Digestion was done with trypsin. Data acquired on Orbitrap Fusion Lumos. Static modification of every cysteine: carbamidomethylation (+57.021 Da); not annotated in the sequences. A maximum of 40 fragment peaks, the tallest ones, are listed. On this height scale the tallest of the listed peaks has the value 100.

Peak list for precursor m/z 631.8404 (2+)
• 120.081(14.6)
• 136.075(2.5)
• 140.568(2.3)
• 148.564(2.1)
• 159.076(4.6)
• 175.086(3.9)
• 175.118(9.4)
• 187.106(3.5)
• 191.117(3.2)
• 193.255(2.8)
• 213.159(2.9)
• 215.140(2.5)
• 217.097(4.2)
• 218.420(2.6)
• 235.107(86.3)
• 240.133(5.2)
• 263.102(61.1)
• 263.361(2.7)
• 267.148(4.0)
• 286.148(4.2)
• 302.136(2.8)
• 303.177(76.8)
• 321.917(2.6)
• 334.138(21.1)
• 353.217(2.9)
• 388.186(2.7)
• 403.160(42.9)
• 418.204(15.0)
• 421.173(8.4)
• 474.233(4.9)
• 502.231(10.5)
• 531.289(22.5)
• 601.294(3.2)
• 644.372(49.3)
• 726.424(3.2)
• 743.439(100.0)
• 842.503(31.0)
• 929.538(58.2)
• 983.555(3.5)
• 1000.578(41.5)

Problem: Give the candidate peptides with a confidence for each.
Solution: DFASVVLLDQR (prob. 99%)

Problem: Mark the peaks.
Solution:
ion	m/z
immonium F	120.081
int. AS	159.076
y1	175.118
int. SV	187.106
int. VL	213.159
a2	235.107
b2	263.102
y2-NH3	286.148
y2	303.177
b3	334.138
b4-H2O	403.160
y3	418.204
b4	421.173
b5-H2O	502.231
y4	531.289
b6-H2O	601.294
y5	644.372
y6	743.439
y7	842.503
y8	929.538
y9-NH3	983.555
y9	1000.578

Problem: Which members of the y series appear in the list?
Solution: y1, y2, y3, y4, y5, y6, y7, y8 and y9.